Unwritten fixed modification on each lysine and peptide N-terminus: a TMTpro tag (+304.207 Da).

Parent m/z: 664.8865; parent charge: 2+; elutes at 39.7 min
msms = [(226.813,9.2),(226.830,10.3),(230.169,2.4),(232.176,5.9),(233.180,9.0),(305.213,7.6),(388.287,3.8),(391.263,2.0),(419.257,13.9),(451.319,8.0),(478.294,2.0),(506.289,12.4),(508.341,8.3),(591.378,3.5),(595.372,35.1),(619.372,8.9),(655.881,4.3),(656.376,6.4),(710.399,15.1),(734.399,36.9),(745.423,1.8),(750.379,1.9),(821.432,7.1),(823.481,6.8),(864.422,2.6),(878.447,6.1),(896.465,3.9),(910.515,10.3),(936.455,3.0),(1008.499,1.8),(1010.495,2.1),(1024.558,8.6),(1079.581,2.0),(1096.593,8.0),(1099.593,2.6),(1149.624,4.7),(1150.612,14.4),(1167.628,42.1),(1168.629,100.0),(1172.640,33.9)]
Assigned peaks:
305.21,intact tag
391.26,a1
419.26,b1
451.32,y1
478.29,a2
506.29,b2
508.34,y2
591.38,a3
595.37,y3
619.37,b3
655.88,parent-H2O++
656.38,parent-NH3++
710.40,y4
734.40,b4
821.43,b5
823.48,y5
878.45,b6
910.52,y6
Putative peptide: NSLDSGK (firm)
PTMs: only the fixed ones
Formula: C44[13C]14H99N11[15N]4O19
Calculated mass: 1327.7593 Da
Mass error: -0.6 ppm
Matched intensity: 42%
Bond coverage: 6 of 6
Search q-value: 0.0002
Neutral mass: 1327.758 Da

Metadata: Protease used: trypsin. MS used: Orbitrap Fusion Lumos.